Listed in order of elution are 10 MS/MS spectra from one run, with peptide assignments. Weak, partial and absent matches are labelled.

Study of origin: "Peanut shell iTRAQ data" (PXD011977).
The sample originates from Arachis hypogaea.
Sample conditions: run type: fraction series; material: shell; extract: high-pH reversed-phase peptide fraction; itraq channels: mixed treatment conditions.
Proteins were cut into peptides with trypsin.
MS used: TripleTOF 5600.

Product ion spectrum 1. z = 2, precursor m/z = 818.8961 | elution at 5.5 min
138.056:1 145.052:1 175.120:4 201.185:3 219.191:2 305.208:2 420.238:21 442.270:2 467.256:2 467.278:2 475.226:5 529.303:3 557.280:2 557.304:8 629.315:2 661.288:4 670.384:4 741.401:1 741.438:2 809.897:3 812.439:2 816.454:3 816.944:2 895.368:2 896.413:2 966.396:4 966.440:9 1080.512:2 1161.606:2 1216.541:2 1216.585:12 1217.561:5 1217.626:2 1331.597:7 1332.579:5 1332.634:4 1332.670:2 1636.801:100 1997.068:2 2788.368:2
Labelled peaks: 175.120 -> y1, 420.238 -> b1, 475.226 -> y4, 529.303 -> a2, 557.304 -> b2, 661.288 -> y6, 670.384 -> b3, 809.897 -> precursor-NH3++, 966.440 -> y9, 1161.606 -> b8, 1216.585 -> y11, 1332.634 -> b10
Putative peptide: [iTRAQ8plex]-DHIAAYGEGNER isolated at M+1 (0.99)
Elemental formula: C62[13C]7H106N21[15N]O24

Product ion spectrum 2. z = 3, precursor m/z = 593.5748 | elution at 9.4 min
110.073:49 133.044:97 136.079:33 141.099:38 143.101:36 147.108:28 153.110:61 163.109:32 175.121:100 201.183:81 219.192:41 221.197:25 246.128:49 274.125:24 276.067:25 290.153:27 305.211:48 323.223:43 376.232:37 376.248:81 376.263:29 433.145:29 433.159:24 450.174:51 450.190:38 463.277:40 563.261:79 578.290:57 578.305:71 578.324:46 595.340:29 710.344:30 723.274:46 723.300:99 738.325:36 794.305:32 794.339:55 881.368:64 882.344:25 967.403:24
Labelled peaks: 133.044 -> immonium C(cam), 175.121 -> y1, 305.211 -> intact tag, 376.248 -> b1, 433.145 -> y3-NH3, 450.174 -> y3, 463.277 -> b2, 563.261 -> y4, 578.305 -> b3, 710.344 -> a4, 723.300 -> y5, 738.325 -> b4, 794.339 -> y6, 881.368 -> y7, 967.403 -> b6-H2O
Putative peptide: [iTRAQ8plex]-ASDC[Carbamidomethyl]C[Carbamidomethyl]SAC[Carbamidomethyl]IC[Carbamidomethyl]DR (0.99)
Elemental formula: C59[13C]7H111N22[15N]O26S4

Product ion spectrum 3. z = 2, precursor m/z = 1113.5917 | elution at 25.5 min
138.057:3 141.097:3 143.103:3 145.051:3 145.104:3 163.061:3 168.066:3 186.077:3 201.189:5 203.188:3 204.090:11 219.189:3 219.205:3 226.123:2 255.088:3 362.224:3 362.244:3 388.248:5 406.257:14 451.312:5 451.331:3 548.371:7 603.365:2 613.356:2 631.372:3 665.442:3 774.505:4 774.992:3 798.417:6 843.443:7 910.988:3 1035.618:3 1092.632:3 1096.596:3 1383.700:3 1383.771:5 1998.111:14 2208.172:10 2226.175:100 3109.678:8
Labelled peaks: 406.257 -> b1, 451.312 -> y1, 603.365 -> a3, 613.356 -> b3-H2O, 631.372 -> b3, 665.442 -> y3, 798.417 -> y11++, 843.443 -> b5, 910.988 -> y13++, 1035.618 -> y6, 1383.700 -> b10-H2O, 1383.771 -> y9, 2226.175 -> precursor
Putative peptide: [iTRAQ8plex]-TPQPN[Deamidated]FNSPLC[Carbamidomethyl]TLK[iTRAQ8plex] (0.85)
Elemental formula: C85[13C]14H160N24[15N]2O29S

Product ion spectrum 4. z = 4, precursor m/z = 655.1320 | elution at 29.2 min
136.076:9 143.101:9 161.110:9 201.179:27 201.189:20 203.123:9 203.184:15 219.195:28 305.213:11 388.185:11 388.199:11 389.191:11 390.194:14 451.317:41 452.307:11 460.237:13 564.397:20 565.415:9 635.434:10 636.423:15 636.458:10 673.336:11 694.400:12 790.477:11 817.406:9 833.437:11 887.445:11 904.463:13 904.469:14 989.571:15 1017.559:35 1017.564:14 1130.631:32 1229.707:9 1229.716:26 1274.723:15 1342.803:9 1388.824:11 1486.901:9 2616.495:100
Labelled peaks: 305.213 -> intact tag, 451.317 -> y1, 833.437 -> b4, 887.445 -> b5-NH3, 904.469 -> b5, 989.571 -> a6, 1017.564 -> b6, 1130.631 -> b7, 1229.716 -> b8, 1274.723 -> y9, 1342.803 -> b9, 1486.901 -> y11
Putative peptide: [iTRAQ8plex]-NREEALLVLAEAGRPLEK[iTRAQ8plex] isolated at M+1 (0.90)
Elemental formula: C101[13C]14H198N32[15N]2O34

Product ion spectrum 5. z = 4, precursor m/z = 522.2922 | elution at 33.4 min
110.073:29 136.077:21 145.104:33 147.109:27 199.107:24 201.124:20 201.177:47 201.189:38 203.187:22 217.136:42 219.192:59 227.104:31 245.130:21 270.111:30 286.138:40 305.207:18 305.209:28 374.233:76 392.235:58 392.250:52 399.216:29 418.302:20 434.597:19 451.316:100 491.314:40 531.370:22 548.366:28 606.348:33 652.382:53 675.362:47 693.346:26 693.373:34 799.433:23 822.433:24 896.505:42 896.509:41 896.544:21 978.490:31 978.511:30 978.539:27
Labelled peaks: 286.138 -> internal-LGD, 392.250 -> b1, 451.316 -> y1, 491.314 -> b2, 606.348 -> b3, 652.382 -> y3, 675.362 -> b4-H2O, 693.373 -> b4, 896.509 -> y5, 978.511 -> b7, 978.539 -> y6-NH3
Putative peptide: [iTRAQ8plex]-SVN[Deamidated]SLGDLVPFSNK[iTRAQ8plex] (0.98)
Elemental formula: C79[13C]14H152N22[15N]2O29

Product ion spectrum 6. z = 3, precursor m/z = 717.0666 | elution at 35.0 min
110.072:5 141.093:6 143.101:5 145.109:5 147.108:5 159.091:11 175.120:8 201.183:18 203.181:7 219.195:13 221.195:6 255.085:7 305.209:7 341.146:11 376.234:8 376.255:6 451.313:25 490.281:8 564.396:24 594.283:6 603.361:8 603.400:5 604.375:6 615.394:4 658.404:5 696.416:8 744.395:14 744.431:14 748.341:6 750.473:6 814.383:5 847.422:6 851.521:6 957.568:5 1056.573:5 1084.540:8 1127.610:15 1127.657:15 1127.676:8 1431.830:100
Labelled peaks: 159.091 -> immonium W, 305.209 -> intact tag, 451.313 -> y1, 564.396 -> y2, 750.473 -> y3, 851.521 -> y4, 1084.540 -> b7
Putative peptide: [iTRAQ8plex]-PNVEPDQLTTWLK[iTRAQ8plex] (0.99)
Elemental formula: C84[13C]14H157N23[15N]2O28

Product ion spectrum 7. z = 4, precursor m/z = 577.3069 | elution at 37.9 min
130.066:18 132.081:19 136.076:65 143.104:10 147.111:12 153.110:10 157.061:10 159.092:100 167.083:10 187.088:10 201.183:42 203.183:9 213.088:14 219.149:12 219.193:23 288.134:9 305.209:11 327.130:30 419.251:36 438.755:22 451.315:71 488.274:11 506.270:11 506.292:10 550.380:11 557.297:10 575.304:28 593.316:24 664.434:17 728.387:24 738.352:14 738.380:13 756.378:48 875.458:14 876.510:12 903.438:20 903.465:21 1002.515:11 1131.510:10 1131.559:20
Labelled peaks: 136.076 -> immonium Y, 159.092 -> immonium W, 305.209 -> intact tag, 327.130 -> internal-PN[Deamidated]N, 419.251 -> b1, 438.755 -> y5++, 451.315 -> y1, 488.274 -> b2-H2O, 506.292 -> b2, 550.380 -> y2, 575.304 -> b3-H2O, 593.316 -> b3, 664.434 -> y3, 728.387 -> a4, 738.380 -> b4-H2O, 756.378 -> b4, 876.510 -> y5, 903.438 -> b5, 1002.515 -> b6, 1131.559 -> b7
Putative peptide: [iTRAQ8plex]-NSSYFVEWIPN[Deamidated]NVK[iTRAQ8plex] (0.90); alternatively [iTRAQ8plex]-NSSYFVEWIPNN[Deamidated]VK[iTRAQ8plex] (0.05)
Elemental formula: C93[13C]14H160N24[15N]2O30

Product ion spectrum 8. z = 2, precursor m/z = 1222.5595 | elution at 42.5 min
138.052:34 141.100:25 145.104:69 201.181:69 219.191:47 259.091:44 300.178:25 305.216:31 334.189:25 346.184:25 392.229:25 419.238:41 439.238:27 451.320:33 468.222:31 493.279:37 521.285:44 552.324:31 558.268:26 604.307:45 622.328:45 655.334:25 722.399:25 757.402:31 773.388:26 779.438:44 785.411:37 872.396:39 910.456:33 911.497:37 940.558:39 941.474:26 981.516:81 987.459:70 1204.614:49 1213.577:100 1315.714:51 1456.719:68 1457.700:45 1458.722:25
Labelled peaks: 439.238 -> y3, 521.285 -> b2, 552.324 -> y4, 622.328 -> b3, 757.402 -> a4, 779.438 -> y7, 785.411 -> b4, 981.516 -> y9, 987.459 -> b6, 1213.577 -> precursor-NH3++, 1456.719 -> y13
Putative peptide: [iTRAQ8plex]-SETYSN[Deamidated]NMTEAMGAVLTYR isolated at M+1 (0.75)

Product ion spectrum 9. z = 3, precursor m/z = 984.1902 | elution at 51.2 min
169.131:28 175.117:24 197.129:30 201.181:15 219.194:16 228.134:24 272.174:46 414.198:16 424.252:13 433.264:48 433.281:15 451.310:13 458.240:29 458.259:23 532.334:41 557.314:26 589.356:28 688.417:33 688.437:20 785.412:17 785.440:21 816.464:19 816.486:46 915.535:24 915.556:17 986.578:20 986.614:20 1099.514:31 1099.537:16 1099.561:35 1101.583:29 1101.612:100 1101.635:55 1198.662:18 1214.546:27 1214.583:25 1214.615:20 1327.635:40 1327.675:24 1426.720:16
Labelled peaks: 169.131 -> internal-PV-CO, 175.117 -> y1, 197.129 -> internal-PV, 228.134 -> internal-VQ, 272.174 -> y2, 414.198 -> internal-QVAD, 424.252 -> internal-PVVQ, 433.264 -> b1, 458.259 -> y3, 532.334 -> b2, 557.314 -> y4, 589.356 -> b3, 688.437 -> b4, 785.440 -> y6, 816.486 -> b5, 915.556 -> b6, 986.578 -> b7, 1099.561 -> y9, 1101.612 -> b8, 1198.662 -> b9, 1214.583 -> y10, 1327.675 -> y11, 1426.720 -> y12
Putative peptide: [iTRAQ8plex]-QVGVQVADPVVQVLN[Deamidated]GQEVEVWPR (0.90)
Elemental formula: C125[13C]7H212N35[15N]O40

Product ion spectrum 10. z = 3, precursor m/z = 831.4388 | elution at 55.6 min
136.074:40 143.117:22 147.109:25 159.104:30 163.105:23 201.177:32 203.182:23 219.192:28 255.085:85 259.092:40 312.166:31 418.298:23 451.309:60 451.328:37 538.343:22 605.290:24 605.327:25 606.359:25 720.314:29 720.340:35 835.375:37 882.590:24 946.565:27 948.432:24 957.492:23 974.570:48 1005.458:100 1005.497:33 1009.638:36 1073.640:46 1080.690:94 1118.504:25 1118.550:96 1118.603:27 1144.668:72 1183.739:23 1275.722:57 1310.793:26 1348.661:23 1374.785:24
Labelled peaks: 312.166 -> y3-NH3, 720.340 -> y6, 948.432 -> y8, 974.570 -> b6, 1005.458 -> y9, 1009.638 -> b7-CH4SO, 1073.640 -> b7, 1118.550 -> y10, 1144.668 -> b8, 1275.722 -> b9, 1310.793 -> b10-CH4SO, 1348.661 -> y12, 1374.785 -> b10
Putative peptide: [iTRAQ8plex]-M[Oxidation]RPLGVVAMVLGIDDEFGPR (0.45); alternatively [iTRAQ8plex]-MRP[Oxidation]LGVVAMVLGIDDEFGPR (0.45)